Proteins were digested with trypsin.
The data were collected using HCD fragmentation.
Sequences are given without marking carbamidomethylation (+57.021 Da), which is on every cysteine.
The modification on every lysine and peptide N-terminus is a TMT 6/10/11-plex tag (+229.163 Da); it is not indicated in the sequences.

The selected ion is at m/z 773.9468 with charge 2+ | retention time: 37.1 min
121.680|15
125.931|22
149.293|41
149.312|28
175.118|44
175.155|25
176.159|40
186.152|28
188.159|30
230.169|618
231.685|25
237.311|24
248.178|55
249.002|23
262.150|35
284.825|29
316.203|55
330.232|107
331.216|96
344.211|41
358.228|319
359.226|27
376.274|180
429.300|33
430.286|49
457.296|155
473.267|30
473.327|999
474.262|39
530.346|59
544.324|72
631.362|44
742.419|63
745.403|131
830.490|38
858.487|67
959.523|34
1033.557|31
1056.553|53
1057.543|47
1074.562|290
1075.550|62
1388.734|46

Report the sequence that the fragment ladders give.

With a charge of 2+, the precursor at m/z 773.9468 amounts to 1545.879 Da as a neutral molecule.

b series, N-terminal residue first, counted from a proton (1.007):
b1 358.228: +357.221 = Q with the terminal +229.16
b2 457.296: +99.068 = V
b3 544.324: +87.028 = S
b4 631.362: +87.038 = S
b5 745.403: +114.041 = N
b6 858.487: +113.084 = L/I
b8 1074.562: +216.075 = maybe D + T, or E + S; order not shown
Gap between the last b ion and the whole peptide (MH+, less water): 454.31 = maybe K(+229.16) + P; order not shown

So far the sequence reads QVSSNL<gap 216.075><gap 454.31>, with masses in place of the unread parts. Leu and Ile weigh the same, so both are written L.

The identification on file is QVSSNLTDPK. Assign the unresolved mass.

- TD: calculated 216.075, observed 216.075
- PK(+229.16): calculated 454.311, observed 454.31
Whole peptide: calculated 1545.877 Da, measured 1545.879.

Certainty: 99%
Marked peaks: 230.169 is cleaved tag | 330.232 is a1 | 358.228 is b1 | 376.274 is y1 | 429.300 is a2 | 457.296 is b2 | 473.327 is y2 | 544.324 is b3 | 631.362 is b4 | 745.403 is b5 | 830.490 is a6 | 858.487 is b6 | 1056.553 is b8-H2O | 1057.543 is b8-NH3 | 1074.562 is b8